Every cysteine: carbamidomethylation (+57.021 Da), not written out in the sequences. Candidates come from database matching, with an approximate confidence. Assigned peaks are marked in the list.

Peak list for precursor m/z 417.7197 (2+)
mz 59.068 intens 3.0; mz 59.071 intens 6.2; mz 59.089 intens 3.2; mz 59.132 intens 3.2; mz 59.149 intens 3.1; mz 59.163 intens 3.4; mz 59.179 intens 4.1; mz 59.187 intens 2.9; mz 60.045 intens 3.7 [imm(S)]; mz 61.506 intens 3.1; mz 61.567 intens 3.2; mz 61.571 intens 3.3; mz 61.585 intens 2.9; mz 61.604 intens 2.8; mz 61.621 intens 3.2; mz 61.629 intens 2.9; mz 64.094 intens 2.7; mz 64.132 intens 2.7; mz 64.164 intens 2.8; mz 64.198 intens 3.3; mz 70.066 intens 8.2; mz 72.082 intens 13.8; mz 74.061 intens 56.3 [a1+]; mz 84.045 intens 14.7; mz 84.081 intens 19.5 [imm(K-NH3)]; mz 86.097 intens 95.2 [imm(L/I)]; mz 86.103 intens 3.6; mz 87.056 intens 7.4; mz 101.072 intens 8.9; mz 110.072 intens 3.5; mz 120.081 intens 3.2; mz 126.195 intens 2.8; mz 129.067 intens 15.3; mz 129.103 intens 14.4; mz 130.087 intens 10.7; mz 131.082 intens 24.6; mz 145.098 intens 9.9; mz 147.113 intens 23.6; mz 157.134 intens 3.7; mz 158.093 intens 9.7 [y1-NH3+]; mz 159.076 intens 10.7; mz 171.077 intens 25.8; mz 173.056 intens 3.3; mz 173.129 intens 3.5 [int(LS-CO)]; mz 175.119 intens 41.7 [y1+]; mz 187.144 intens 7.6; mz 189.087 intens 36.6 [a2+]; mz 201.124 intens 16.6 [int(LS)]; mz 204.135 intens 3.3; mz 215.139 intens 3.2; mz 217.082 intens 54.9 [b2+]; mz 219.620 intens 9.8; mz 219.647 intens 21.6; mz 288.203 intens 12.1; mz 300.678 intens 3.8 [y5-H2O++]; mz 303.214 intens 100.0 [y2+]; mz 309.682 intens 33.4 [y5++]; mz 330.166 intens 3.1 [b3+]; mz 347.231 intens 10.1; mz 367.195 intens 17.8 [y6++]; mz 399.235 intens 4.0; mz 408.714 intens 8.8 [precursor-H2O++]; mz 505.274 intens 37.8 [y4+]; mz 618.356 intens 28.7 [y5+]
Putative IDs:
* TDLSDKR 95%
Modified residues: none
Formula: C33H59N11O14
Theoretical neutral mass: 833.4243 Da
Precursor mass error: +0.7 ppm
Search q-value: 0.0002
Neutral mass: 833.425 Da
Order not fixed by the main ion series: S4-D5

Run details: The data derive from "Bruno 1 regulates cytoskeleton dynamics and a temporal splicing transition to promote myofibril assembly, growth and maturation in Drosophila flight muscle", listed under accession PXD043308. Sample organism: Drosophila melanogaster. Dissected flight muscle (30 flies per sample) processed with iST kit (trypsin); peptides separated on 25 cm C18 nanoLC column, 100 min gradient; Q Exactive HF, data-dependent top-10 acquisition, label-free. Protein digestion was performed with trypsin. The instrument in this experiment was Q Exactive HF; ions were fragmented by HCD.